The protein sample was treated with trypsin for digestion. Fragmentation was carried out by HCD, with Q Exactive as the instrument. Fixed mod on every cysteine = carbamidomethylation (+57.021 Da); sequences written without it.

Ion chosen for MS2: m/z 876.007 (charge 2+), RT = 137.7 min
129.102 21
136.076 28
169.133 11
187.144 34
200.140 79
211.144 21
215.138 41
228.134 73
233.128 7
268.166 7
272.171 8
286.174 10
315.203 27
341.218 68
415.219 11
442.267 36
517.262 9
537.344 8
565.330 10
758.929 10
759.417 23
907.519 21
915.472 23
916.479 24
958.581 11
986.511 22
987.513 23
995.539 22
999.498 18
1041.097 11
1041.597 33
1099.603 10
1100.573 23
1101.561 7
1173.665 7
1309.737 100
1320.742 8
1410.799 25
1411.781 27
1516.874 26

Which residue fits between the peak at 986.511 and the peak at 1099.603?
The distance between the peaks is 113.092, which fits the residue mass of leucine or isoleucine (L/I), 113.084.

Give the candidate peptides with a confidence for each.
1. NLLTPLLAGVLESDPAK [good]

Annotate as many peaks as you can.
mz,ion
315.20,y(3)
517.26,y(5)
915.47,y(9)
986.51,y(10)
1099.60,y(11)
1309.74,y(13)
228.13,b(2)
341.22,b(3)
442.27,b(4)
129.10,y(1)-H2O
200.14,a(2)
187.14,LT-CO internal
211.14,PL internal
215.14,LT internal
916.48,y(9) M+1
987.51,y(10) M+1

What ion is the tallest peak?
The ion y(13) accounts for m/z 1309.737: the last 13 residues (PLLAGVLESDPAK), charge 1+.

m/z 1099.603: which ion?
m/z 1099.603 is labelled y(11), which refers to the last 11 residues (LAGVLESDPAK), charge 1+.